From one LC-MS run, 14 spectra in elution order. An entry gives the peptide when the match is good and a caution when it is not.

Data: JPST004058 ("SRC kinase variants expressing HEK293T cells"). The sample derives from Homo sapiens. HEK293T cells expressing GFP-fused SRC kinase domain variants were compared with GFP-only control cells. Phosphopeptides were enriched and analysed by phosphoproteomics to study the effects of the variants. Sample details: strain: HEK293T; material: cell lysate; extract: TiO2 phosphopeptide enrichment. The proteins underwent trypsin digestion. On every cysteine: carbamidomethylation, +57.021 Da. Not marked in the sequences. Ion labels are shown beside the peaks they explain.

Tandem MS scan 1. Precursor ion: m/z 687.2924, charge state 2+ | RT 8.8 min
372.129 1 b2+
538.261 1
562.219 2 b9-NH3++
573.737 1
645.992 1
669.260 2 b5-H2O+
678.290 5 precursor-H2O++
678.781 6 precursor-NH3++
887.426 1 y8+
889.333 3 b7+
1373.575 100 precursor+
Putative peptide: KY(+79.97)DSLSDHNSK
Probability: 0.90
Order not shown by the fragments: K1-Y2, S4-D7, H8-K11

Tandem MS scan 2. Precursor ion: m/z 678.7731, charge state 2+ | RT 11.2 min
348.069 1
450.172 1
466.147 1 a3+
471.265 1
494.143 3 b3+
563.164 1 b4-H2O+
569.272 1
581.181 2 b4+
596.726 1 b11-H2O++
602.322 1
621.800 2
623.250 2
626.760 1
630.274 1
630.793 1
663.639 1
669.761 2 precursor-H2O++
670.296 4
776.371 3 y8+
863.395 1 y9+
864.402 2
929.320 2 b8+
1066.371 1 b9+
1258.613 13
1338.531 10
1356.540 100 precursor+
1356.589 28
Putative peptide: (+42.01)-AY(+79.97)HSGYGAHGSK
Probability: 0.90
Order not shown by the fragments: A1-H3, G5-A8, G10-K12

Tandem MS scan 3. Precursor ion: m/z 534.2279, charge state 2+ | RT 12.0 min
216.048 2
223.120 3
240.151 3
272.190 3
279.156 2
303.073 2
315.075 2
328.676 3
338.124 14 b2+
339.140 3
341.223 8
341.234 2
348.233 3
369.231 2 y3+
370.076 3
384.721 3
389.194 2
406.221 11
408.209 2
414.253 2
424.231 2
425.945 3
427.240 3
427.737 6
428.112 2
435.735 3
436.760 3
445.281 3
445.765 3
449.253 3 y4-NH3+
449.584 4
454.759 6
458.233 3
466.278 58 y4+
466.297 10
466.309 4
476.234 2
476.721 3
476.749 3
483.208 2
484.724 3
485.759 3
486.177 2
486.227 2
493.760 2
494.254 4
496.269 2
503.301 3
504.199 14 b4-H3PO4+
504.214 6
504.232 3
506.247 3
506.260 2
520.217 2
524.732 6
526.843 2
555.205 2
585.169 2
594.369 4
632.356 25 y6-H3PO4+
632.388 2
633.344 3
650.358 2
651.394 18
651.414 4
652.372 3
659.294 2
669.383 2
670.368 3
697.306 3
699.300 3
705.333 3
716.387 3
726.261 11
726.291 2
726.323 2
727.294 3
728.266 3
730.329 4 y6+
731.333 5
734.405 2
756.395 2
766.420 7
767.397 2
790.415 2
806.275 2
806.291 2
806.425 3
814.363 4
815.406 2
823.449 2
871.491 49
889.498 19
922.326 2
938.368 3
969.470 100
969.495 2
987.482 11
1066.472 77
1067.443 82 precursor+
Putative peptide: RT(+79.97)PS(+79.97)PPPR
Probability: 0.90
Order not shown by the fragments: R1-T2, P3-S4, P6-R8

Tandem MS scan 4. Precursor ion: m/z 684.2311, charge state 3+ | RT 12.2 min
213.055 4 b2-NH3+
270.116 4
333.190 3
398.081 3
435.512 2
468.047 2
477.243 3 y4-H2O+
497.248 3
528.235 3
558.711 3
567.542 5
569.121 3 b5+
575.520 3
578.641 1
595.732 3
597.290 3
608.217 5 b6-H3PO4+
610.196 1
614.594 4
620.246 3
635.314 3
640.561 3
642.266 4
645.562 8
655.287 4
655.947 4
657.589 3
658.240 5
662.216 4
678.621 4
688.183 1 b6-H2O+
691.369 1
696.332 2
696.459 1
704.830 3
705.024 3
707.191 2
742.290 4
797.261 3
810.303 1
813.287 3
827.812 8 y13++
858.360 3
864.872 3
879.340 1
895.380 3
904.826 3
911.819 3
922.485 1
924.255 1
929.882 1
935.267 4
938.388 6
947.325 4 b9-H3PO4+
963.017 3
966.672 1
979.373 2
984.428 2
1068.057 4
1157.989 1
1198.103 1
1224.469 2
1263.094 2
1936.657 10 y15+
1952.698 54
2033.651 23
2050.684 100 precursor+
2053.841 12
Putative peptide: NDS(+79.97)GDHSDHMHY(+79.97)YQGK
Probability: 0.50
Other contenders: NDS(+79.97)GDHSDHMHYY(+79.97)QGK (0.30); NDSGDHS(+79.97)DHMHY(+79.97)YQGK (0.05); anything else (0.15)
Positional isomers that this scan does not fully resolve.

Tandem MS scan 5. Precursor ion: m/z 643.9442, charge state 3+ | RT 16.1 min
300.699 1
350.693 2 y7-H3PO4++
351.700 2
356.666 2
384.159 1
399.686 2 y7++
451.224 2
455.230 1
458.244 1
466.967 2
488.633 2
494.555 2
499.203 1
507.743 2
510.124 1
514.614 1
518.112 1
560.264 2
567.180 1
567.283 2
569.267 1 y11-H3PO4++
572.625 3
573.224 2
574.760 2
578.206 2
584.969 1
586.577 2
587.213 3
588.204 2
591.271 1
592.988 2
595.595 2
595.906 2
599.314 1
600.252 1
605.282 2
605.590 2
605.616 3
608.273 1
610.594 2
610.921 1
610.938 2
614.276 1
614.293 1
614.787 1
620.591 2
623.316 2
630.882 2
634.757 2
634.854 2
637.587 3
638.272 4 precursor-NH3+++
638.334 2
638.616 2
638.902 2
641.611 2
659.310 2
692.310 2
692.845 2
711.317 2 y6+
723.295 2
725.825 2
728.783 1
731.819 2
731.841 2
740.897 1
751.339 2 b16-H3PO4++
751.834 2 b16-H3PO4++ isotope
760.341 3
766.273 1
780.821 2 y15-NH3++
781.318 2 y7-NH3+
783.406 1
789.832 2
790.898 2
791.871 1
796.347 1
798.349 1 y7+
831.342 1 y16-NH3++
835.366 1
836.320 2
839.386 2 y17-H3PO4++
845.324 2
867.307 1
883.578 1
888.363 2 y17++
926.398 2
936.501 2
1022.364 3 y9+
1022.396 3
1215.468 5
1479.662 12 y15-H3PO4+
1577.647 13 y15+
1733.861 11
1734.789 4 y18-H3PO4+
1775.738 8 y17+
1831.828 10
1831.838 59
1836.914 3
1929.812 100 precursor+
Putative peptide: PGPTPSGTNVGS(+79.97)SGRS(+79.97)PSK
Probability: 0.40
Other contenders: PGPTPSGTNVGS(+79.97)SGRSPS(+79.97)K (0.15); PGPTPS(+79.97)GTNVGSSGRS(+79.97)PSK (0.10); PGPT(+79.97)PSGTNVGSSGRS(+79.97)PSK (0.10); anything else (0.25)
Positional isomers that this scan does not fully resolve.

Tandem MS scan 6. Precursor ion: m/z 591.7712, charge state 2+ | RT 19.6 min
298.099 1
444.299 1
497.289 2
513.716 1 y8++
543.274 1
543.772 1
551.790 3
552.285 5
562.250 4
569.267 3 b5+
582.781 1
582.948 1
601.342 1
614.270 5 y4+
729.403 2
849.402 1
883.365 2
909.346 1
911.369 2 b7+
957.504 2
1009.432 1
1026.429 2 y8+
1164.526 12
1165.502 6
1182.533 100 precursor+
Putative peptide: RPAEDY(+79.97)VPR
Probability: 0.90
Order not shown by the fragments: P2-D5, Y6-V7, P8-R9

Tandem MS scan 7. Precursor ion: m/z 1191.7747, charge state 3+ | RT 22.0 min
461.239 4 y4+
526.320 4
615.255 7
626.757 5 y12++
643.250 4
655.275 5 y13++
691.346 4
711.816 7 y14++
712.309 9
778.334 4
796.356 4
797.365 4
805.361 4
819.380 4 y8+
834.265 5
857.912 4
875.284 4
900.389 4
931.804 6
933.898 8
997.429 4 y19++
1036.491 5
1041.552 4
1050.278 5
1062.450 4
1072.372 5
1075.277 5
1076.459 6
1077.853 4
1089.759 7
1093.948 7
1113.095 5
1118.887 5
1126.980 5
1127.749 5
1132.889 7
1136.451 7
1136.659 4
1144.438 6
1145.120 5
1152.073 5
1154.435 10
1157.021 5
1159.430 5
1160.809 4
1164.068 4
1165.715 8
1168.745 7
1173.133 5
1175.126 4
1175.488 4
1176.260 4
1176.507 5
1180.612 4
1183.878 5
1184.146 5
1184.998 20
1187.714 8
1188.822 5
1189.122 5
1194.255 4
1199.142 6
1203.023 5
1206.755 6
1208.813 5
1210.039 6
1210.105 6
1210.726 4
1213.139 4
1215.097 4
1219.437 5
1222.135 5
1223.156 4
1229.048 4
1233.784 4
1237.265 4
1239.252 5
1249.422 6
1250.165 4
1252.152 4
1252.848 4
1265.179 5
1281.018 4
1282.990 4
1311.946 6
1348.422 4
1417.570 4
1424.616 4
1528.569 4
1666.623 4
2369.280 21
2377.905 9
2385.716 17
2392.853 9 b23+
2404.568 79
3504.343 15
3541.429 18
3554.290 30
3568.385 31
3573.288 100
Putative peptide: EGGGDSS(+79.97)ASS(+79.97)PTEEEQEQGEIGACSDEGTAQEGK
Probability: 0.15
Other contenders: EGGGDS(+79.97)SASS(+79.97)PTEEEQEQGEIGACSDEGTAQEGK (0.10); EGGGDSSAS(+79.97)S(+79.97)PTEEEQEQGEIGACSDEGTAQEGK (0.10); anything else (0.65)
Positional isomers that this scan does not fully resolve.

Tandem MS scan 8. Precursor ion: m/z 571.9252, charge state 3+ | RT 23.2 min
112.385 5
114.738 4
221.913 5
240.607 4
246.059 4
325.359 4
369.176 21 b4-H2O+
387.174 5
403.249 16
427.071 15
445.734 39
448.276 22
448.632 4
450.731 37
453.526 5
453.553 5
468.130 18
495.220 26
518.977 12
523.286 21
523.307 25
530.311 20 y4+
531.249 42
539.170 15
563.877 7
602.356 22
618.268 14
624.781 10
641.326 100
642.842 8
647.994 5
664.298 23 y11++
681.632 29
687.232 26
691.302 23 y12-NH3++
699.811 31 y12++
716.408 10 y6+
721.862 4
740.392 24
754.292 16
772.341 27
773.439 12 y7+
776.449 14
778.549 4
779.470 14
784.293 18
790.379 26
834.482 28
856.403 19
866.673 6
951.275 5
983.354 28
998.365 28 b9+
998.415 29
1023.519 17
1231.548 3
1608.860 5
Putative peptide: DSLASHY(+79.97)SGVSQNIR
Probability: 0.80
Other contenders: DSLAS(+79.97)HYSGVSQNIR (0.05)
Positional isomers that this scan does not fully resolve.

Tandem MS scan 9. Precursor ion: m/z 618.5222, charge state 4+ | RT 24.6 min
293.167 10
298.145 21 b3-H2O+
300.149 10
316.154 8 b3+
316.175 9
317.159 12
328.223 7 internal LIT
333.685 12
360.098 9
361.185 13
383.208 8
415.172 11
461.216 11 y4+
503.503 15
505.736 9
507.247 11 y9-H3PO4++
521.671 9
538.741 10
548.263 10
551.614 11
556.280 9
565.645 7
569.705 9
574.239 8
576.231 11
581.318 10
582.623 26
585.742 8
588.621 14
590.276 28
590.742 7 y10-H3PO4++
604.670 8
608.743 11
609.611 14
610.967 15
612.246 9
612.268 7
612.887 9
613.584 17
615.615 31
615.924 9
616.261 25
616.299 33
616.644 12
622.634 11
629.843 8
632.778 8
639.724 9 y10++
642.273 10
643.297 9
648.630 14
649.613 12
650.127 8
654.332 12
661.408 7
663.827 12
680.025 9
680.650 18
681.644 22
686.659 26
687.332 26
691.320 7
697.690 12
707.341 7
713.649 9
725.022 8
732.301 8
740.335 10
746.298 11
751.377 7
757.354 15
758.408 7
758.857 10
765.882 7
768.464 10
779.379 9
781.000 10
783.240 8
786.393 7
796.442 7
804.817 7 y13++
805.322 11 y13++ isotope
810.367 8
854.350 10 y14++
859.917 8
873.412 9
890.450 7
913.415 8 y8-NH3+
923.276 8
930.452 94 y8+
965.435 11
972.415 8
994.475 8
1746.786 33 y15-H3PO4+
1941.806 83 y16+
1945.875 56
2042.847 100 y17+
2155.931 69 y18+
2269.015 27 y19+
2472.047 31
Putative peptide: DSLITPHVSRSS(+79.97)T(+79.97)PRESPCGK
Probability: 0.75
Other contenders: DSLITPHVSRS(+79.97)ST(+79.97)PRESPCGK (0.10); DSLITPHVS(+79.97)RSST(+79.97)PRESPCGK (0.10)
Positional isomers that this scan does not fully resolve.

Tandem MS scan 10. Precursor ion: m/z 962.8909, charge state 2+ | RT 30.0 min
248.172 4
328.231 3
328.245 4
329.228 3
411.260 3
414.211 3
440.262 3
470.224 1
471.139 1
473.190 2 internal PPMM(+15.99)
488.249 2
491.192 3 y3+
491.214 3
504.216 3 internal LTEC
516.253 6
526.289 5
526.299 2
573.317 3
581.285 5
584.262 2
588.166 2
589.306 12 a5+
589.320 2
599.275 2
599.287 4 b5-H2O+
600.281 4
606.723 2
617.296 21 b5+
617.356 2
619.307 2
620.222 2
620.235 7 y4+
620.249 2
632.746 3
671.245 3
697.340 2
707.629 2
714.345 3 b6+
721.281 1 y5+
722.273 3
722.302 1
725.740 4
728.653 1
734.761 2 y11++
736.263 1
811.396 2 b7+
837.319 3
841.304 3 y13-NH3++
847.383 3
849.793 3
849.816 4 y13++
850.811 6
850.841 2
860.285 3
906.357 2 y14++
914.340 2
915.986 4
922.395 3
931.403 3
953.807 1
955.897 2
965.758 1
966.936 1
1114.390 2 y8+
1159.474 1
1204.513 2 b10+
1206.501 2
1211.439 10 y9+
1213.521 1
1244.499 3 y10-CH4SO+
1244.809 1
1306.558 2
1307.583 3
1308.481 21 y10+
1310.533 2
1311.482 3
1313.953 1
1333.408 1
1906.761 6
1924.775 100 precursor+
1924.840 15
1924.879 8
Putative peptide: LLTECPPMM(+15.99)DTEY(+79.97)TK
Probability: 0.60
Other contenders: LLTECPPM(+15.99)MDTEY(+79.97)TK (0.40)
Positional isomers that this scan does not fully resolve.

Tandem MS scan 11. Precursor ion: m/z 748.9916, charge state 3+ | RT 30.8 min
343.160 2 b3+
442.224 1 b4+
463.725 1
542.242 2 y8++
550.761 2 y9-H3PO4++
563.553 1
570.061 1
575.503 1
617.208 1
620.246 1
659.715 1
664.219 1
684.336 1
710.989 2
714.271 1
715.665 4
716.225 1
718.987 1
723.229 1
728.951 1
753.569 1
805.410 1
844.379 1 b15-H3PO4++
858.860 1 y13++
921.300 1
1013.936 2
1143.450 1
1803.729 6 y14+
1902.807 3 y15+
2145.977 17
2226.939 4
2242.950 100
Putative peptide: DNLVSS(+79.97)IHTDDS(+79.97)LEVERR
Probability: 0.65
Other contenders: DNLVS(+79.97)SIHTDDS(+79.97)LEVERR (0.10); DNLVSSIHT(+79.97)DDS(+79.97)LEVERR (0.10); anything else (0.15)
Positional isomers that this scan does not fully resolve.

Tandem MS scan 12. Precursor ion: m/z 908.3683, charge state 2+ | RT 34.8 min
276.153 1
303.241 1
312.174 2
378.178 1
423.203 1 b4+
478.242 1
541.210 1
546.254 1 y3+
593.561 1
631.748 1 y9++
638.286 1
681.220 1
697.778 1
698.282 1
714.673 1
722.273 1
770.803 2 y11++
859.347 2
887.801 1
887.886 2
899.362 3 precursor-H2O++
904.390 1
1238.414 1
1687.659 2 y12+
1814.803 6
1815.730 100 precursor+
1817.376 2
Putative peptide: GAFFMDEDEEVY(+79.97)KR
Probability: 0.90
Order not shown by the fragments: G1-A2, D6-V11, Y12-R14

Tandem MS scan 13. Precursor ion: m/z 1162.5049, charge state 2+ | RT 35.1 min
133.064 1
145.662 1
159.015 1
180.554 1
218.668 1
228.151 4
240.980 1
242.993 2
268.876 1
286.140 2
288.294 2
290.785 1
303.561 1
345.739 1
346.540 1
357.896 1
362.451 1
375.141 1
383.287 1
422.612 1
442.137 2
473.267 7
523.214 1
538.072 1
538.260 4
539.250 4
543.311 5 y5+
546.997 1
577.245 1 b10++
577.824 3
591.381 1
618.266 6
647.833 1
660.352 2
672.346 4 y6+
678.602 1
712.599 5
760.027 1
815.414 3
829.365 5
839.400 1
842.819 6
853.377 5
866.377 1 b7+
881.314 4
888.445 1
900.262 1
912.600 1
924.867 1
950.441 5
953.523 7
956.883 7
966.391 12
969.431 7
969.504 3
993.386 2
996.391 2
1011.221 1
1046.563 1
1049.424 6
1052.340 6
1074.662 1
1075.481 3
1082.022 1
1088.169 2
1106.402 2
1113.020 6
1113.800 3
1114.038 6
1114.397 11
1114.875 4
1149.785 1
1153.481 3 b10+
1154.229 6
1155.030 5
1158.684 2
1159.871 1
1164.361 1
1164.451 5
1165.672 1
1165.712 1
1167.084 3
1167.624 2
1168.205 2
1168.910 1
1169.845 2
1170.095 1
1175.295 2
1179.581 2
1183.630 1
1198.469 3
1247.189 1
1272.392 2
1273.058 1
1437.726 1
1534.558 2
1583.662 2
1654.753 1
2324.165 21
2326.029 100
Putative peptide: RAS(+79.97)PNLFSEAQY(+79.97)QEAPVEK
Probability: 0.50
Other contenders: RASPNLFS(+79.97)EAQY(+79.97)QEAPVEK (0.05); anything else (0.45)
Positional isomers that this scan does not fully resolve.

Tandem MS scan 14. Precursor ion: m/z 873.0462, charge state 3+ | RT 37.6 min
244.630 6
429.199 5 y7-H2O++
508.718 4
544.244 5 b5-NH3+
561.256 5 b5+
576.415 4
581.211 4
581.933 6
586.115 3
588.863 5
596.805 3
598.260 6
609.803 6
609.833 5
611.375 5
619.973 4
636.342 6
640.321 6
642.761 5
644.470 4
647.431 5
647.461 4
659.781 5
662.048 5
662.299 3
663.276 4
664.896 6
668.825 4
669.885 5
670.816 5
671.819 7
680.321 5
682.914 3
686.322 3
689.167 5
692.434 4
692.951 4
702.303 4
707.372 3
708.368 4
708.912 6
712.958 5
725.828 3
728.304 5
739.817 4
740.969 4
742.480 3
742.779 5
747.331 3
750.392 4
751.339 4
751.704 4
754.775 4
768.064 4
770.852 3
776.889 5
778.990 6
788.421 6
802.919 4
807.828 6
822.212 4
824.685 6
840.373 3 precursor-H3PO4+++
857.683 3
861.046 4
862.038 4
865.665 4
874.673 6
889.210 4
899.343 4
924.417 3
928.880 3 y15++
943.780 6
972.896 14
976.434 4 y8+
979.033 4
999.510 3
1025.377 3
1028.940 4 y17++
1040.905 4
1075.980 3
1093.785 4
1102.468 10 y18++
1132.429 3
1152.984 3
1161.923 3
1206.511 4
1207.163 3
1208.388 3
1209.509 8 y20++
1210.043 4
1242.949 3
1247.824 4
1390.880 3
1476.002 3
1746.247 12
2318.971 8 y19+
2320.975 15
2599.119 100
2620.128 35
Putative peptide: QAVDFLSNEGHIY(+79.97)STVDDDHFK
Probability: 0.70
Other contenders: QAVDFLSNEGHIYS(+79.97)TVDDDHFK (0.20)
Positional isomers that this scan does not fully resolve.